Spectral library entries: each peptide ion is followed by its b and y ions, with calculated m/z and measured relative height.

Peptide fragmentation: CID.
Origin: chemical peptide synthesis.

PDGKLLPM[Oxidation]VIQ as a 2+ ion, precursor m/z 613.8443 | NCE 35
213.087: 20 "b2", 260.160: 80 "y2", 270.108: 10 "b3", 359.229: 20 "y3",
398.203: 140 "b4", 434.733: 20 "b8++", 484.268: 310 "b9++", 506.264: 20 "y4",
511.287: 120 "b5", 540.810: 519 "b10++", 603.317: 769 "y5", 624.372: 999 "b6",
716.401: 110 "y6", 721.424: 30 "b7", 829.485: 30 "y7", 868.460: 60 "b8",
967.528: 210 "b9", 1014.602: 50 "y9", 1080.612: 320 "b10", 1129.629: 20 "y10"

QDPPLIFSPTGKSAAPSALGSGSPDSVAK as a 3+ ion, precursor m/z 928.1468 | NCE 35
616.330: 30 "y6", 636.825: 90 "y14++", 664.366: 30 "b6", 672.344: 20 "y15++",
703.362: 20 "y7", 755.899: 40 "b15++", 760.384: 60 "y8", 811.435: 30 "b7",
847.416: 999 "y9", 883.460: 30 "b18++", 898.467: 20 "b8", 904.437: 150 "y10",
942.987: 40 "y21++", 968.512: 20 "b20++", 986.503: 70 "y22++", 1012.028: 20 "b21++",
1017.521: 50 "y11", 1060.037: 130 "y23++", 1084.055: 20 "b23++", 1088.558: 10 "y12",
1116.579: 40 "y24++", 1221.647: 30 "y26++", 1270.174: 150 "y27++", 1272.643: 90 "y14",
1318.664: 10 "b28++", 1343.680: 10 "y15", 1510.790: 20 "b15"

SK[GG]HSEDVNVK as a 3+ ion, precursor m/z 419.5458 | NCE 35
147.113: 70 "y1", 180.616: 10 "y3++", 230.150: 30 "y4++", 234.122: 90 "b3++",
246.181: 60 "y2", 277.638: 150 "b4++", 287.663: 50 "y5++", 330.177: 140 "b2",
342.159: 300 "b5++", 352.185: 20 "y6++", 360.224: 639 "y3", 395.701: 340 "y7++",
399.672: 370 "b6++", 449.207: 230 "b7++", 459.293: 380 "y4", 464.230: 999 "y8++",
467.236: 230 "b3", 506.228: 270 "b8++", 554.268: 70 "b4", 555.762: 260 "b9++",
574.320: 699 "y5", 585.299: 90 "y9++", 703.362: 120 "y6", 790.394: 140 "y7",
897.406: 40 "b7", 927.453: 190 "y8", 1011.449: 20 "b8"

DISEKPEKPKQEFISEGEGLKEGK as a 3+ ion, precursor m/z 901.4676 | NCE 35
316.150: 10 "b3", 333.177: 20 "y3", 445.193: 30 "b4", 461.272: 30 "y4",
573.288: 30 "b5", 574.356: 20 "y5", 576.817: 40 "b10++", 631.377: 120 "y6",
640.846: 20 "b11++", 647.338: 30 "y12++", 705.367: 40 "b12++", 760.420: 20 "y7",
775.888: 10 "y14++", 778.901: 90 "b13++", 799.383: 70 "b7", 817.441: 160 "y8",
835.443: 280 "b14++", 839.936: 20 "y15++", 878.959: 40 "b15++", 888.462: 110 "y16++",
927.478: 50 "b8", 943.481: 130 "b16++", 946.484: 60 "y9", 952.510: 90 "y17++",
971.991: 30 "b17++", 1017.031: 30 "y18++", 1024.531: 10 "b9", 1033.516: 310 "y10",
1036.513: 110 "b18++", 1065.557: 999 "y19++", 1121.566: 150 "b20++", 1129.605: 160 "y20++",
1146.600: 120 "y11", 1152.626: 30 "b10", 1185.613: 150 "b21++", 1194.126: 30 "y21++",
1237.642: 100 "y22++", 1250.134: 150 "b22++", 1278.645: 40 "b23++", 1293.668: 70 "y12",
1422.711: 40 "y13", 1550.770: 10 "y14", 1669.880: 20 "b14", 1775.917: 20 "y16"

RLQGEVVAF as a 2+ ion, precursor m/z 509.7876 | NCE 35
166.086: 180 "y1", 237.123: 250 "y2", 336.192: 60 "y3", 391.730: 250 "b7++",
398.251: 30 "b3", 427.248: 999 "b8++", 435.260: 60 "y4", 584.315: 60 "b5",
621.324: 10 "y6", 683.383: 140 "b6", 782.452: 529 "b7", 853.489: 450 "b8"

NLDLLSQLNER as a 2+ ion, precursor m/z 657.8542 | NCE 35
228.134: 130 "b2", 304.162: 60 "y2", 343.161: 140 "b3", 418.204: 320 "y3",
456.245: 250 "b4", 531.289: 290 "y4", 544.291: 30 "y9++", 569.329: 519 "b5",
600.833: 20 "y10++", 746.379: 999 "y6", 784.420: 130 "b7", 859.463: 430 "y7",
897.504: 240 "b8", 972.547: 170 "y8", 1011.547: 70 "b9", 1087.574: 370 "y9",
1140.589: 60 "b10"

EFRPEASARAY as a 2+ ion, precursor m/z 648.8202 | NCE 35
432.714: 20 "y8++", 433.219: 90 "b3", 480.257: 20 "y4", 510.765: 30 "y9++",
522.765: 100 "b9++", 530.272: 20 "b4", 558.283: 130 "b10++", 567.289: 140 "y5",
584.299: 999 "y10++", 638.326: 70 "y6", 659.315: 40 "b5", 767.368: 10 "y7",
817.384: 10 "b7", 864.421: 240 "y8", 888.421: 20 "b8"

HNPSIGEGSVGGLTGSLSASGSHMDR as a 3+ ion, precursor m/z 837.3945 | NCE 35
252.109: 70 "b2", 395.169: 10 "y7++", 421.186: 20 "y3", 474.204: 20 "y9++",
530.746: 10 "y10++", 546.757: 10 "b12++", 549.278: 30 "b5", 558.245: 20 "y4",
574.262: 20 "y11++", 602.772: 10 "y12++", 603.299: 30 "b13++", 606.299: 20 "b6",
645.277: 40 "y5", 653.823: 60 "b14++", 682.334: 20 "b15++", 702.299: 90 "y6",
709.838: 10 "y14++", 725.850: 20 "b16++", 735.342: 30 "b7", 738.349: 30 "y15++",
766.860: 50 "y16++", 782.392: 30 "b17++", 789.331: 130 "y7", 792.363: 30 "b8",
816.394: 50 "y17++", 825.908: 90 "b18++", 860.368: 100 "y8", 861.426: 50 "b19++",
879.396: 20 "b9", 888.421: 50 "y19++", 904.942: 10 "b20++", 933.453: 20 "b21++",
947.400: 160 "y9", 952.942: 40 "y20++", 976.969: 10 "b22++", 978.464: 50 "b10",
981.453: 120 "y21++", 1035.485: 40 "b11", 1037.995: 30 "y22++", 1045.499: 20 "b23++",
1060.484: 40 "y10", 1081.511: 30 "y23++", 1092.507: 40 "b12", 1130.037: 999 "y24++",
1147.516: 40 "y11", 1168.532: 50 "b25++", 1187.059: 90 "y25++", 1204.537: 60 "y12",
1205.591: 90 "b13", 1305.585: 50 "y13", 1306.639: 50 "b14", 1532.712: 20 "y16"